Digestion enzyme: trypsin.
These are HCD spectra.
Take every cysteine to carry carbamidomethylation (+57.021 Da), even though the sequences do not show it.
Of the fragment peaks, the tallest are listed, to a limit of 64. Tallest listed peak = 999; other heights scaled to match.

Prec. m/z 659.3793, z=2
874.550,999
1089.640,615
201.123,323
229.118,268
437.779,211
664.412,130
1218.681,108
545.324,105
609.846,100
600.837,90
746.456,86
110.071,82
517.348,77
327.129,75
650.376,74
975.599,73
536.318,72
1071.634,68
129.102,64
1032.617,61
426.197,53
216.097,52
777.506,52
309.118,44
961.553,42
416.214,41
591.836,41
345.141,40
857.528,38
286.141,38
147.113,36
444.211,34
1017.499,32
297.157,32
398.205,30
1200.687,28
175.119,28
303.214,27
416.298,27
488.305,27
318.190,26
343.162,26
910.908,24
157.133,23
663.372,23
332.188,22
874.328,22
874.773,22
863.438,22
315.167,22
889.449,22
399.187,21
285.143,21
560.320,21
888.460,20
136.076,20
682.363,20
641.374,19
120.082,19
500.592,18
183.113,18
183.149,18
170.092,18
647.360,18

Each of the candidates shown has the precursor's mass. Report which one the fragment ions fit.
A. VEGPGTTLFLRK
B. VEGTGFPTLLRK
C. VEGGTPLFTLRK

C - VEGGTPLFTLRK.

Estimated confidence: confident, 99%
Peak labels:
- 147.113: y1
- 303.214: y2
- 416.298: y3
- 517.348: y4
- 664.412: y5
- 874.550: y7
- 437.779: y7^2
- 975.599: y8
- 488.305: y8^2
- 1032.617: y9
- 1089.640: y10
- 545.324: y10^2
- 1218.681: y11
- 609.846: y11^2
- 229.118: b2
- 286.141: b3
- 343.162: b4
- 444.211: b5
- 129.102: y1-H2O
- 857.528: y7-NH3
- 1071.634: y10-H2O
- 536.318: y10-H2O^2
- 600.837: y11-H2O^2
- 426.197: b5-H2O
- 201.123: a2
- 315.167: a4
- 416.214: a5
- 650.376: prec-H2O^2
- 216.097: int(GGT)
- 345.141: int(EGGT)
- 120.082: imm. F